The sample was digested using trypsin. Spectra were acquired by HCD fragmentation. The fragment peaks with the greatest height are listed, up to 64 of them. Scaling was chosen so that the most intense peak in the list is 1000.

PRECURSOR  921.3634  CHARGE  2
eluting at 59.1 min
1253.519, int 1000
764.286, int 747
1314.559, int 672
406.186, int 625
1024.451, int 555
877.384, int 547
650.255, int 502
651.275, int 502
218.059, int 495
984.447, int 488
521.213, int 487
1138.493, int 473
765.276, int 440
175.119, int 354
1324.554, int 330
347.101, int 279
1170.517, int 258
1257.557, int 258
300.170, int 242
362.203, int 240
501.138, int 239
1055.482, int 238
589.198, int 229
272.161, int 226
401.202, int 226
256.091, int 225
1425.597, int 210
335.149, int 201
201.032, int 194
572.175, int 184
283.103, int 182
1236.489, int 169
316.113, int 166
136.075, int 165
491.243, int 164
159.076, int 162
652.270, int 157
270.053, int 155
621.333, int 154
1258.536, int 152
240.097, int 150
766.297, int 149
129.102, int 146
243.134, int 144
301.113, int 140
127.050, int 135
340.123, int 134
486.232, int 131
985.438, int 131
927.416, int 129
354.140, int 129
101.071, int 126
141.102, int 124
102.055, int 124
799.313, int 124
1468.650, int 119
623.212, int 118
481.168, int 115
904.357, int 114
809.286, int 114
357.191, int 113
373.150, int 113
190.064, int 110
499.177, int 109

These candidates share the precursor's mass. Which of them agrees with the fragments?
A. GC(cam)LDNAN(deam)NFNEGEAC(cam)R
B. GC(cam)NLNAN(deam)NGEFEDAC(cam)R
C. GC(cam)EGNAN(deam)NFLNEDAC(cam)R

Option: C; peptide: GC(cam)EGNAN(deam)NFLNEDAC(cam)R. For the b and y ions, the match counts are 4 for A, 6 for B and 13 for C.

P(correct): 98%
Identified fragments: 102.055 = E immonium, 175.119 = y1, 190.064 = a2, 218.059 = b2, 283.103 = int(EGN-H2O), 301.113 = int(EGN), 316.113 = int(EDA), 335.149 = y2, 347.101 = b3, 406.186 = y3, 501.138 = b5-NH3, 521.213 = y4, 572.175 = b6-NH3, 589.198 = b6, 650.255 = y5, 877.384 = y7, 1024.451 = y8, 1138.493 = y9, 1236.489 = y10-NH3, 1253.519 = y10, 1324.554 = y11